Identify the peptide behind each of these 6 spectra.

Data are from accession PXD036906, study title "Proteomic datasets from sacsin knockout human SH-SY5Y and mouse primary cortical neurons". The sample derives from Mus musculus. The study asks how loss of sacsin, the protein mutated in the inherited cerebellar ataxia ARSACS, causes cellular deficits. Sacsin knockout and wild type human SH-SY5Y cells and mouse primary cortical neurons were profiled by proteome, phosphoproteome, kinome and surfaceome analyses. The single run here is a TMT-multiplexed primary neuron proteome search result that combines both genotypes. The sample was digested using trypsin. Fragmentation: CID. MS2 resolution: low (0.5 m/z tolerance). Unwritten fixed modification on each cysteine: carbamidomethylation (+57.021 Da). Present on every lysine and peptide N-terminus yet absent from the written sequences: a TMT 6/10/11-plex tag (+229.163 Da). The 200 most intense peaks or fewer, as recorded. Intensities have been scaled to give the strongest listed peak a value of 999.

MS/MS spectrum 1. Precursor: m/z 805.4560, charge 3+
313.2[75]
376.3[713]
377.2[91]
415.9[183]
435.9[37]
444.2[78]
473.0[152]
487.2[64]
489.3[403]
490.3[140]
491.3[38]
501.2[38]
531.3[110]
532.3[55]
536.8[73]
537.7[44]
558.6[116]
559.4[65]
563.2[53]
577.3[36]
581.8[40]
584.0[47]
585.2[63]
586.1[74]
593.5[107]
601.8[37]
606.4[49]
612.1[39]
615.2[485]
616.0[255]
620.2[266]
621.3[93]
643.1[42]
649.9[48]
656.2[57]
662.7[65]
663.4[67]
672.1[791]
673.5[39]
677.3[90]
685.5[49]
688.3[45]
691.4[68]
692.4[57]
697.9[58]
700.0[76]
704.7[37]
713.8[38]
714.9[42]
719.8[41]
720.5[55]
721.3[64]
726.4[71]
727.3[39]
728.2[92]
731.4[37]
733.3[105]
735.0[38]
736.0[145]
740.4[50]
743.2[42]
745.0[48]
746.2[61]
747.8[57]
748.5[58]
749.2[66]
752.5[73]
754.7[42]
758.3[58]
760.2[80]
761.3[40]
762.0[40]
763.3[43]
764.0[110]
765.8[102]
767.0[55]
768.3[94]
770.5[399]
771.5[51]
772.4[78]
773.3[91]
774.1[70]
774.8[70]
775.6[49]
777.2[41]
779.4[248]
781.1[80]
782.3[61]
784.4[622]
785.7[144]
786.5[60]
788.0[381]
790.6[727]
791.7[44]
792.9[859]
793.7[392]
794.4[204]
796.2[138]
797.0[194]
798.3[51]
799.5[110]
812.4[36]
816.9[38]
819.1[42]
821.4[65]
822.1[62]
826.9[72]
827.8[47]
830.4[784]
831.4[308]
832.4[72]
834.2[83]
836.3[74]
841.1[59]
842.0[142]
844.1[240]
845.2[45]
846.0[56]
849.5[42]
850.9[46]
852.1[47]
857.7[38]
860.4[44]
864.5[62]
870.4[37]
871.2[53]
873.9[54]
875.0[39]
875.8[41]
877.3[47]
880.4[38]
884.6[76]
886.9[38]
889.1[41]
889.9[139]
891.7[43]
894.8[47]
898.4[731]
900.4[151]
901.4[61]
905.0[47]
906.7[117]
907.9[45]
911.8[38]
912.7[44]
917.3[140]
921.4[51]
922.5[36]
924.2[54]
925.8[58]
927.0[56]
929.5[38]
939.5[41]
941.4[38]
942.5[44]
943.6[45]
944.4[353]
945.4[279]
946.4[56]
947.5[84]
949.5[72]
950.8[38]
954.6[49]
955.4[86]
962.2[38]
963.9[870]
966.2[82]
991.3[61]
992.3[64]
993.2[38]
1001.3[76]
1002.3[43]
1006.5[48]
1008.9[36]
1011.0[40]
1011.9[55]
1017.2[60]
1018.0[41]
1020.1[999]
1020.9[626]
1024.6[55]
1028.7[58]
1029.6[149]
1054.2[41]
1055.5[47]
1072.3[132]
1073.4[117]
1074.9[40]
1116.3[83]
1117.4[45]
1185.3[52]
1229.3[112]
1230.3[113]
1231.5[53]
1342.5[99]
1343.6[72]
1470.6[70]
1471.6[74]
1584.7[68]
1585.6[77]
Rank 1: TISPQNMDILQNPLMIK
ID confidence: firm, 99%
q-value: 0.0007
Protein match: Alpha-N-acetylgalactosaminidase (Naga, Q9QWR8)
Position in protein: 288-304
Organism: Mus musculus
Observed mass: 2413.346 Da
Assigned peaks: 1020.1: b16++; 963.9: b15++; 792.9: b12++; 672.1: b10++; 830.4: y5; 898.4: b14++; 376.3: y1; 615.2: b9++; 489.3: y2; 944.4: y6; 831.4: y5 iso1; 620.2: y3; 415.9: y5++; 473.0: y6++; 736.0: b11++; 490.3: y2 iso1; 1072.3: y7; 558.6: b8++; 1229.3: b9; 531.3: b3; 799.5: prec-H2O+++; 764.0: y11-H2O++; 593.5: y8++; 733.3: y4; 1342.5: b10; 621.3: y3 iso1; 377.2: y1 iso1; 773.3: y11++; 1116.3: b8; 444.2: b2; 1585.6: b12 iso1; 1471.6: b11 iso1; 1343.6: b10 iso1; 1470.6: b11; 1584.7: b12; 1117.4: b8 iso1; 870.4: b6

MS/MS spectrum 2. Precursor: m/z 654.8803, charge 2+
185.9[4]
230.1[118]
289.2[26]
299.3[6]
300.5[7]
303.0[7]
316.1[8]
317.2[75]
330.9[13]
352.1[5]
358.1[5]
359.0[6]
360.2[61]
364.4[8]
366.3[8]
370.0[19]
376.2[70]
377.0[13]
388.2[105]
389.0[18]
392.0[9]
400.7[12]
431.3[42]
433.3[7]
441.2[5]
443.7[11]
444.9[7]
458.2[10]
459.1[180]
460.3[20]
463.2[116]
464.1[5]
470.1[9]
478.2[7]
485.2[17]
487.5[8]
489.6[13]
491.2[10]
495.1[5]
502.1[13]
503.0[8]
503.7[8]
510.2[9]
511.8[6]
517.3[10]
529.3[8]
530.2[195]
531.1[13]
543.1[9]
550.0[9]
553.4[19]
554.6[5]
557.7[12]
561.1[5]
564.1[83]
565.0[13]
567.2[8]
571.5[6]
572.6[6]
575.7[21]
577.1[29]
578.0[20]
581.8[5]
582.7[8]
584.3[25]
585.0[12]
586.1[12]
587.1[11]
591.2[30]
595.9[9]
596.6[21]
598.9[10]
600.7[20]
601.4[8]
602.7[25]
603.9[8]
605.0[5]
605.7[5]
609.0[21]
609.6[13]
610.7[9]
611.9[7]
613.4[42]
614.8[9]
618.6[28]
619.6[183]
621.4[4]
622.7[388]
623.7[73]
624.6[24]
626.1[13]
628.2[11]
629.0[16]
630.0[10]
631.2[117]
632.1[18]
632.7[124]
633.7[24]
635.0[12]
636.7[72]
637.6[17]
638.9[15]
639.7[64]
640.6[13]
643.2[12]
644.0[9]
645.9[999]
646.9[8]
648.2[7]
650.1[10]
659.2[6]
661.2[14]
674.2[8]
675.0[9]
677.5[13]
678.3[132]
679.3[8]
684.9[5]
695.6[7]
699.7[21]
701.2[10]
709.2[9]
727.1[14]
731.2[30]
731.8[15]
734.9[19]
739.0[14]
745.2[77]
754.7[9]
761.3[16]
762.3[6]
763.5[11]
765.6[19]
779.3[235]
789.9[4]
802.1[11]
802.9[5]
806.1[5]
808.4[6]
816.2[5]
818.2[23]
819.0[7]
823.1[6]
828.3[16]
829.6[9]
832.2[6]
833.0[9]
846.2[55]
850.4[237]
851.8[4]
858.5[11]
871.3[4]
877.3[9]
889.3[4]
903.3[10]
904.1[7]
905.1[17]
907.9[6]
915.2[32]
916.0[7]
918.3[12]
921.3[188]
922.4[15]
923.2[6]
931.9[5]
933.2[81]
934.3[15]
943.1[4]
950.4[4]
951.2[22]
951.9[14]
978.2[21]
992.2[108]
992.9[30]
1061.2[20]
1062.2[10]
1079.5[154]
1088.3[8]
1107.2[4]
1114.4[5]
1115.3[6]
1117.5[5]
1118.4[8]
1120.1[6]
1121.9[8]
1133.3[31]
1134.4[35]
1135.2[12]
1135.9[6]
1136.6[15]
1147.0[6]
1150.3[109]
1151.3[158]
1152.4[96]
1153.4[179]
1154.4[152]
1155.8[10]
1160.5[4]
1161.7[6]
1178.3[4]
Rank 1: SAAATNTSK
ID confidence: firm, 99%
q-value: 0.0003
Protein match: 480-kDa ankyrinG (Ank3, W6PPR4)
Position in protein: 3676-3684
Organism: Mus musculus
Observed mass: 1307.746 Da
Assigned peaks: 645.9: prec-H2O++; 850.4: y6; 779.3: y5; 530.2: b4; 921.3: y7; 459.1: b3; 678.3: y4; 631.2: b5; 463.2: y2; 992.2: y8; 388.2: b2; 564.1: y3; 933.2: b8; 745.2: b6; 317.2: b1; 376.2: y1; 360.2: a2; 846.2: b7; 431.3: a3; 915.2: b8-H2O; 289.2: a1; 632.1: b5 iso1; 389.0: b2 iso1; 922.4: y7 iso1; 934.3: b8 iso1; 377.0: y1 iso1; 531.1: b4 iso1; 565.0: y3 iso1; 679.3: y4 iso1; 916.0: b8-H2O iso1; 464.1: y2 iso1

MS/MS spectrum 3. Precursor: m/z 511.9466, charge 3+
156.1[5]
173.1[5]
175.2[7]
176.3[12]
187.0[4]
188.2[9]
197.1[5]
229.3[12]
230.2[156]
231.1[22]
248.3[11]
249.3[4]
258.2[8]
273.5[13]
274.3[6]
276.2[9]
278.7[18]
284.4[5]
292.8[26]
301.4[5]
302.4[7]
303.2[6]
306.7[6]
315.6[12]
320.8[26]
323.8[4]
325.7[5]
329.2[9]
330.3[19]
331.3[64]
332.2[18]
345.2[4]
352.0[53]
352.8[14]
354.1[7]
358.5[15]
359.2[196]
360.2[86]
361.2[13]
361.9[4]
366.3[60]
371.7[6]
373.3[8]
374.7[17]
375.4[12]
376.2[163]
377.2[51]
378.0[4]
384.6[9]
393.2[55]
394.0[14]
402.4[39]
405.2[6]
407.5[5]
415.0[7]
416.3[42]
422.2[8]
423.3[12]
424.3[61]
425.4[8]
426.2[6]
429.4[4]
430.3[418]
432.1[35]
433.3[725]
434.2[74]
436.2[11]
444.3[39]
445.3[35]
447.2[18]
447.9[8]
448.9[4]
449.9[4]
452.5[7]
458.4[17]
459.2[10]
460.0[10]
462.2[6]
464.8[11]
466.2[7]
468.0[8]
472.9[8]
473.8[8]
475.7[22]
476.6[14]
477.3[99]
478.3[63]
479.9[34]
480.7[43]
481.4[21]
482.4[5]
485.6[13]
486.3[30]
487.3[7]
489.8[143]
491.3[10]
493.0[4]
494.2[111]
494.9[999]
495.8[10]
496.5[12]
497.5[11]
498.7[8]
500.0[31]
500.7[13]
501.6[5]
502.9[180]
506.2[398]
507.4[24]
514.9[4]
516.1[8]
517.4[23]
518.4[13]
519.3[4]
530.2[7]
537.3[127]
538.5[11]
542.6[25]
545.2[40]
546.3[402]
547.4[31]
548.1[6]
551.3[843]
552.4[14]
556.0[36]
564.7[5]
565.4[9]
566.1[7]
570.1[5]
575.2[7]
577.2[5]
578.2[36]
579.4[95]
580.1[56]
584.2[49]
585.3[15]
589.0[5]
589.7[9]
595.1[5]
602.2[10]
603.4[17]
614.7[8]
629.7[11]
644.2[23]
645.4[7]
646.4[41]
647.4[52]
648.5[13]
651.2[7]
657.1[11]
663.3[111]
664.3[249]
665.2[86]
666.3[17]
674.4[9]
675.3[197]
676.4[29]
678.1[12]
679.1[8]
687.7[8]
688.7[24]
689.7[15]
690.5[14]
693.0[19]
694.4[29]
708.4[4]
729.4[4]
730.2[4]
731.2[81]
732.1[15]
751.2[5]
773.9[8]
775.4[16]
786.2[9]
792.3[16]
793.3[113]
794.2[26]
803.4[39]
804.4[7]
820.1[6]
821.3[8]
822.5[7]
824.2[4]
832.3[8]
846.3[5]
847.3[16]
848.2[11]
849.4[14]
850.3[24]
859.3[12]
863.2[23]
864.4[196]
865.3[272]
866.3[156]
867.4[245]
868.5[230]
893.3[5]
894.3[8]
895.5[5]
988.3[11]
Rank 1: GHCFQELGK
ID confidence: firm, 99%
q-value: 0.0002
Protein match: Cytochrome P450 4X1 (Cyp4x1, Q6A152)
Position in protein: 244-252
Organism: Mus musculus
Observed mass: 1532.818 Da
Assigned peaks: 494.9: b6++; 551.3: b7++; 433.3: y2; 430.3: b5++; 546.3: y3; 506.2: prec-H2O+++; 675.3: y4; 359.2: y1-NH3; 376.2: y1; 731.2: b4; 434.2: y2 iso1; 424.3: b2; 366.3: b4++; 377.2: y1 iso1; 584.2: b3; 402.4: y5++; 803.4: y5; 547.4: y3 iso1; 676.4: y4 iso1; 475.7: y6++; 585.3: b3 iso1; 732.1: b4 iso1; 425.4: b2 iso1; 804.4: y5 iso1

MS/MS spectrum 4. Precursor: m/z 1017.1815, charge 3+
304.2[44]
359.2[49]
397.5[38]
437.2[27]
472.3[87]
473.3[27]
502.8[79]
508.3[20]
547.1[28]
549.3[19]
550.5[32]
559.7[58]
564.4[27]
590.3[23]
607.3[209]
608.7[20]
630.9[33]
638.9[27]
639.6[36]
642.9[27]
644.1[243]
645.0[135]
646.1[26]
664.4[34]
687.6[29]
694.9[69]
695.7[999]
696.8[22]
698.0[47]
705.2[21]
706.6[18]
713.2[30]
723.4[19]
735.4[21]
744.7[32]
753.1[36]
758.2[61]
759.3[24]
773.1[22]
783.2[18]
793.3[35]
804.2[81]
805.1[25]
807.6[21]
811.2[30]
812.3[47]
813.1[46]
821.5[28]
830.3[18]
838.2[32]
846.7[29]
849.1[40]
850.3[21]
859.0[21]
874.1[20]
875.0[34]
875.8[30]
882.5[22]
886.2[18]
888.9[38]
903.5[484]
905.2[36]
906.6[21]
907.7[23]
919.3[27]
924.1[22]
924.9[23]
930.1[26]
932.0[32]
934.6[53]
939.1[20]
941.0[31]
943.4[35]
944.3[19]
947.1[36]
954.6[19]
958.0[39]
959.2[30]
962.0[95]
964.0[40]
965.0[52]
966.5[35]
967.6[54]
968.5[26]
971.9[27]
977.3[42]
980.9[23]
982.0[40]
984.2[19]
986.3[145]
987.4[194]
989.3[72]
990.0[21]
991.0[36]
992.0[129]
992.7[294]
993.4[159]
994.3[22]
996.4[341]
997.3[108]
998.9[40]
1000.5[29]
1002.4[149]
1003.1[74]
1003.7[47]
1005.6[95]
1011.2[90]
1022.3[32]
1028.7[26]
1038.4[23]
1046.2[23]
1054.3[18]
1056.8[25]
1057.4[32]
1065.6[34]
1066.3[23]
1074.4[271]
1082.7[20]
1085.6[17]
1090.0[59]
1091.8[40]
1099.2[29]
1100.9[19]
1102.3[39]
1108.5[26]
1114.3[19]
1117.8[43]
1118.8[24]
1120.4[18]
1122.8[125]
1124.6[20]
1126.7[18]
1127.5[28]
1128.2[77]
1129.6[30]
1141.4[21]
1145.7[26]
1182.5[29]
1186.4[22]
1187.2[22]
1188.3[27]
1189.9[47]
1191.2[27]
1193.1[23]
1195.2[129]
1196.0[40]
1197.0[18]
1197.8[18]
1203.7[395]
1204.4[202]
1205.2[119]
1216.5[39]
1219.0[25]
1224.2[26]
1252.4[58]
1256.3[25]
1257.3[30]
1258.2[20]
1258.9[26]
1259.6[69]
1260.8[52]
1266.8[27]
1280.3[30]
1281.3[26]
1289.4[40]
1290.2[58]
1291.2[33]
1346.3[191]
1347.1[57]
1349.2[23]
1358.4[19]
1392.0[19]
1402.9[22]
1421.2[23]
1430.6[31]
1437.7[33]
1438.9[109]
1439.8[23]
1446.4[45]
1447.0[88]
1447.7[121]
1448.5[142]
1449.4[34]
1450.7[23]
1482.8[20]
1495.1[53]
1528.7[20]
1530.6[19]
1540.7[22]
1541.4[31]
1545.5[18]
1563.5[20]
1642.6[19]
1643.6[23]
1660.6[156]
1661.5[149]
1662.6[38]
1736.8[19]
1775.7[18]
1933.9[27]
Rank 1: EIGDCVPGAGATSTDLCLPALDYLRR
ID confidence: firm, 99%
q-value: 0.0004
Protein match: Brefeldin A-inhibited guanine nucleotide-exchange protein 3 (Arfgef3, Q3UGY8)
Position in protein: 1367-1392
Organism: Mus musculus
Observed mass: 3048.523 Da
Assigned peaks: 695.7: y11++; 903.5: b6; 1203.7: y22++; 1074.4: y20++; 644.1: b4; 607.3: y4; 1346.3: y25++; 1660.6: b15; 1661.5: b15 iso1; 986.3: y8-NH3; 645.0: b4 iso1; 962.0: y17++; 1011.2: prec-H2O+++; 472.3: b2; 804.2: b5; 359.2: b1; 1057.4: b8; 1000.5: b7; 473.3: b2 iso1; 1933.9: b17; 805.1: b5 iso1

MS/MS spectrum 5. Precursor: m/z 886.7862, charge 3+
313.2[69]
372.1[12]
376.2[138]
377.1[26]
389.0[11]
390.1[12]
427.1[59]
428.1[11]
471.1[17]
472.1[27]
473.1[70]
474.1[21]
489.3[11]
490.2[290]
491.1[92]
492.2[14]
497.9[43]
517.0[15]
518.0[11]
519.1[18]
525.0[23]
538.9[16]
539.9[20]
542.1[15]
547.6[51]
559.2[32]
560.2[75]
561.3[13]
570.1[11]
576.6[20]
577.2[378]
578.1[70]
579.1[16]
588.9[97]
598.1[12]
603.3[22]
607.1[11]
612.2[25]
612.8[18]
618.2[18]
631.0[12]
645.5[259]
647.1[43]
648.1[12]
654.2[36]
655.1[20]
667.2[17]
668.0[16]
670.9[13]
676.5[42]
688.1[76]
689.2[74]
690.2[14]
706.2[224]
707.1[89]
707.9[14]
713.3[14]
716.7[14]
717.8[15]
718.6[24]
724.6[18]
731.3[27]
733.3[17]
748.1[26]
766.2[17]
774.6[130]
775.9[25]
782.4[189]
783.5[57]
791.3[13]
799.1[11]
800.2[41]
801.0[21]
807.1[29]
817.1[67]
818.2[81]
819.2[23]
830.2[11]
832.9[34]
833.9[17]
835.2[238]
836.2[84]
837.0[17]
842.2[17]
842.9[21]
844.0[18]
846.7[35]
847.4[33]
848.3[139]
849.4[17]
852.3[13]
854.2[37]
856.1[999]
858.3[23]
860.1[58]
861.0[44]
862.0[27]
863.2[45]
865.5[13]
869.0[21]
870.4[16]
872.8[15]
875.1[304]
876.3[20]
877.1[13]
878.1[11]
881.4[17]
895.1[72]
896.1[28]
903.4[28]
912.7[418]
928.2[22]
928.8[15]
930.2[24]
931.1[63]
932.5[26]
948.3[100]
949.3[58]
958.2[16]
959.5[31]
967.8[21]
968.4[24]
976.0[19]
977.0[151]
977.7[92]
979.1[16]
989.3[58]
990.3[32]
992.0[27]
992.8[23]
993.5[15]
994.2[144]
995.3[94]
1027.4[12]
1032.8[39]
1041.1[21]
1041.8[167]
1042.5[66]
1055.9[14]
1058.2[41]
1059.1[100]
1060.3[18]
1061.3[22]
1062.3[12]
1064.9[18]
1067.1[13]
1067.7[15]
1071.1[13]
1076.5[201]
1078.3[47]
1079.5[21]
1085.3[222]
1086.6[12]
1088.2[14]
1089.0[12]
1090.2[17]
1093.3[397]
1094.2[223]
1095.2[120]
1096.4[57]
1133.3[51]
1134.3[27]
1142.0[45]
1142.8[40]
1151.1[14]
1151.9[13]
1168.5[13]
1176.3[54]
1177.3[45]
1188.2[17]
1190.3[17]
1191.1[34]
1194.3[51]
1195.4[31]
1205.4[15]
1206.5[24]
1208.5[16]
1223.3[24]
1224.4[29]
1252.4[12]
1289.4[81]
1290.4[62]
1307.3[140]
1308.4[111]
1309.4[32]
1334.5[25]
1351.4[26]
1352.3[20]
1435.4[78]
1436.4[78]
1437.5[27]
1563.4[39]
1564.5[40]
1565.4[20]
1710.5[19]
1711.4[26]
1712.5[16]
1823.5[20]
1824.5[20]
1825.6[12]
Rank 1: AGS(+79.97)PGSEVVTLQQFLEESNK
ID confidence: good, 85%
Lower-ranked matches: AGSPGS(+79.97)EVVTLQQFLEESNK [speculative, 10%]
The doubt is over which residue is modified.
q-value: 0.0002
Protein match: Girdin (Ccdc88a, Q5SNZ0)
Position in protein: 1675-1694
Organism: Mus musculus
Observed mass: 2657.337 Da
Assigned peaks (first sequence): 856.1: b14++; 912.7: b15++; 1093.3: b9; 577.2: y3; 490.2: y2; 645.5: b11-H2O++ or b11-NH3++; 835.2: y5; 706.2: y4; 1094.2: b9 iso1; 1085.3: b18++; 782.4: b13++; 1041.8: b17++; 977.0: b16++; 994.2: b8; 1307.3: b11; 376.2: y1; 774.6: y11-H2O++ or y11-NH3++; 1308.4: b11 iso1; 948.3: y6; 588.9: b10-H2O++; 491.1: y2 iso1; 707.1: y4 iso1; 836.2: y5 iso1; 1289.4: b11-H2O; 818.2: y5-NH3; 1436.4: b12 iso1; 1435.4: b12; 688.1: y4-H2O; 895.1: b7; 578.1: y3 iso1; 1290.4: b11-H2O iso1; 427.1: b3-H3PO4; 949.3: y6 iso1; 1194.3: b10; 1564.5: b13 iso1; 1563.4: b13; 832.9: y12++; 1195.4: b10 iso1; 472.1: y2-H2O; 1351.4: y9; 377.1: y1 iso1; 748.1: b6-H2O; 1223.3: y8; 819.2: y5-NH3 iso1; 525.0: b3; 1352.3: y9 iso1; 428.1: b3-H3PO4 iso1

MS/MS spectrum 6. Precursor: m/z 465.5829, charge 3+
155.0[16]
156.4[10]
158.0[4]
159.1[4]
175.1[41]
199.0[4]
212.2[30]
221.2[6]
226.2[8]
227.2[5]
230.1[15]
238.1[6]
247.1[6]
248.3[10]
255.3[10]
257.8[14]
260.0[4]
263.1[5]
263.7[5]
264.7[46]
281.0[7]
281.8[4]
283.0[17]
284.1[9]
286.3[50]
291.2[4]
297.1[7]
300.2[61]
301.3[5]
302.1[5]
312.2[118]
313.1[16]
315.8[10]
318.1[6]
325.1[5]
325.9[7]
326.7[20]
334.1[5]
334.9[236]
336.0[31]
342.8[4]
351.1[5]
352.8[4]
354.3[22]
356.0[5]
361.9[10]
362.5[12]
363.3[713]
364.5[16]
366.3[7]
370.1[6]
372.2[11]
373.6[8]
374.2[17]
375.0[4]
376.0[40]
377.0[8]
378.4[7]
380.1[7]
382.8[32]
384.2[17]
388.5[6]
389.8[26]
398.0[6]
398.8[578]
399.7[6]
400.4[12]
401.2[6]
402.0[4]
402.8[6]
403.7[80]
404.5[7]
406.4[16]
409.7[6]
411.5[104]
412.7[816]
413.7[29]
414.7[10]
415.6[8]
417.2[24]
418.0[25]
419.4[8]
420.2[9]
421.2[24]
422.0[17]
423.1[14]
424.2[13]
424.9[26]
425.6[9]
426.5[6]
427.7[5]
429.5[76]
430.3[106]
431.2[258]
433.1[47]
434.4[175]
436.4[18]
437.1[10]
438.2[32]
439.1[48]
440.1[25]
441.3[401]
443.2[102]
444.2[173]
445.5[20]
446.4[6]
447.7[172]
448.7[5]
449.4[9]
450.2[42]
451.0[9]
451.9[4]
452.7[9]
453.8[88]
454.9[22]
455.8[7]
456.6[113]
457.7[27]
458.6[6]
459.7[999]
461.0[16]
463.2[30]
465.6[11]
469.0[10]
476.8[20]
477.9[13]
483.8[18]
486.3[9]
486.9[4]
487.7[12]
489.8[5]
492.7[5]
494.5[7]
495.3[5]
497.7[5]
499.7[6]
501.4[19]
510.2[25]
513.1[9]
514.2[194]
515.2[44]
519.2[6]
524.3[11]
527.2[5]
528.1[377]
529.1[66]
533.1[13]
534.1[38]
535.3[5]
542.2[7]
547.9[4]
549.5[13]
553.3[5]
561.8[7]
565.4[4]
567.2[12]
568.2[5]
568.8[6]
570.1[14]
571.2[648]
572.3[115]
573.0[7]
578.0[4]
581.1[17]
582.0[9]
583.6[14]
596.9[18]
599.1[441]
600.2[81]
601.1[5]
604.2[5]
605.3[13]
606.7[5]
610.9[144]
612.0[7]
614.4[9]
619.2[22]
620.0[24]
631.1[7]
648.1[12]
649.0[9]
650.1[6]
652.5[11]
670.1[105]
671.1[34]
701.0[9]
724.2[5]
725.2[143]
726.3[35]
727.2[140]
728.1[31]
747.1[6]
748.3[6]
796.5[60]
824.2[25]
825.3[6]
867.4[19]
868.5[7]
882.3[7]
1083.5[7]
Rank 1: AAAAGPGAASEHR
ID confidence: firm, 99%
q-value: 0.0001
Protein match: Arf-GAP with GTPase, ANK repeat and PH domain-containing protein 1 (Agap1, E9Q3K3)
Position in protein: 238-250
Organism: Mus musculus
Observed mass: 1393.727 Da
Assigned peaks: 459.7: prec-H2O+++; 412.7: y8++; 363.3: b7++; 571.2: b5; 398.8: b8++; 599.1: y5; 441.3: y9++ or y3; 528.1: y4; 334.9: b6++; 514.2: b4; 434.4: b9++; 610.9: b12++; 725.2: b7; 727.2: y7; 312.2: y2; 572.3: b5 iso1; 670.1: y6; 443.2: b3; 600.2: y5 iso1; 529.1: y4 iso1; 796.5: b8; 264.7: y4++; 515.2: b4 iso1; 175.1: y1; 726.3: b7 iso1; 671.1: y6 iso1; 728.1: y7 iso1; 824.2: y8; 825.3: y8 iso1